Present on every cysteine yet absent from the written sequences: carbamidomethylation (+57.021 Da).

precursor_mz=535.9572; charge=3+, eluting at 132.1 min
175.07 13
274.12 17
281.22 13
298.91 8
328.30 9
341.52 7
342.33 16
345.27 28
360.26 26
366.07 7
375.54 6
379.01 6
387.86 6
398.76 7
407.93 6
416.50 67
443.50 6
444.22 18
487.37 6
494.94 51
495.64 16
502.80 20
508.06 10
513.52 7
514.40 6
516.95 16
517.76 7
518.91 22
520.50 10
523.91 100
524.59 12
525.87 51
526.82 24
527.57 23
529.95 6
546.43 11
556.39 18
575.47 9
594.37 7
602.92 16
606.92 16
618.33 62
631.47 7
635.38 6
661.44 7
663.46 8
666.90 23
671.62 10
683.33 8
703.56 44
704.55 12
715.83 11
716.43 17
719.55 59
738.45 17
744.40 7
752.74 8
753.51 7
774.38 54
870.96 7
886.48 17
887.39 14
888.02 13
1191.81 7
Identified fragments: 416.50 y4, 618.33 y6, 719.55 y7, 774.38 b7, 525.87 y10^2, 494.94 b9^2, 703.56 b6, 345.27 y3, 360.26 y7^2, 666.90 b13^2, 556.39 b5, 444.22 b8^2, 274.12 y2, 886.48 y9-17, 716.43 b14^2, 516.95 y10-18^2, 175.07 y1, 704.55 b6 13C, 575.47 y11^2, 328.30 y3-17, 631.47 b12^2, 407.93 y8-18^2, 443.50 y9-18^2, 387.86 b7^2, 379.01 b7-18^2
Peptide: IDDLVFAITSDAAVR
Certainty: near certain
Close rivals: none close
Modified residues: none | Chemical formula: C71H116N18O24 | Precursor mass error: +5.5 ppm | Bonds covered: 10 of 14

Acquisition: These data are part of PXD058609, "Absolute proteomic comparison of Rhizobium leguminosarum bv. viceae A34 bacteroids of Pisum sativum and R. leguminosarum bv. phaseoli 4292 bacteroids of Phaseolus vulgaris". Digestion of the proteins employed trypsin. MS/MS on LTQ Orbitrap, fragmentation by CID. Fragment masses are of low resolution, good to about 0.5 m/z.